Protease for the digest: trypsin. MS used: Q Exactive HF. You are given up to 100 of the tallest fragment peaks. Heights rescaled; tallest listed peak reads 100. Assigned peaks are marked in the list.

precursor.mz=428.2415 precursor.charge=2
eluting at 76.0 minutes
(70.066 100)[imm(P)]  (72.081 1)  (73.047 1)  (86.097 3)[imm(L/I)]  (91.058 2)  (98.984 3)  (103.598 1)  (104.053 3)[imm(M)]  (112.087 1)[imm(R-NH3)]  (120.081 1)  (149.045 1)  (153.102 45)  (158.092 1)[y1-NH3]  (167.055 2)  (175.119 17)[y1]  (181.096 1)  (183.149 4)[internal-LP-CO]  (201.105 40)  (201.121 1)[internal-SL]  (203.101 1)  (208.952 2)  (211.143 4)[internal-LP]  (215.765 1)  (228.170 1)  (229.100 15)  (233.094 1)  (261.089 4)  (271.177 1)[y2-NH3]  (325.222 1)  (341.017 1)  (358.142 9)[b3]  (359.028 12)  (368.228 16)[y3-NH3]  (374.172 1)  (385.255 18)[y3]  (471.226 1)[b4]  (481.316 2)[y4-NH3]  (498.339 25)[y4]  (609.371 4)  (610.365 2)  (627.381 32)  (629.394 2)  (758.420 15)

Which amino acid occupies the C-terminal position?
R (arginine).

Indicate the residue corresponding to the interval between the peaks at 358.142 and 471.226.
The residue mass of leucine or isoleucine (L/I) is 113.084, which matches the gap of 113.084.

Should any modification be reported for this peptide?
Yes, modified as follows: acetylation on the N-terminus.

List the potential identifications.
[Acetyl]-MPSLPLR
Match confidence: probable, 90%

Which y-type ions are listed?
y1, y3 and y4.

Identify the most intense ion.
The ion at m/z 70.066 is imm(P), corresponding to the immonium ion of proline.

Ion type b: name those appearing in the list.
b3 and b4.

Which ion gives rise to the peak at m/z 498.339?
Ion y4 is the peak at m/z 498.339: the last 4 residues (LPLR), charge 1+.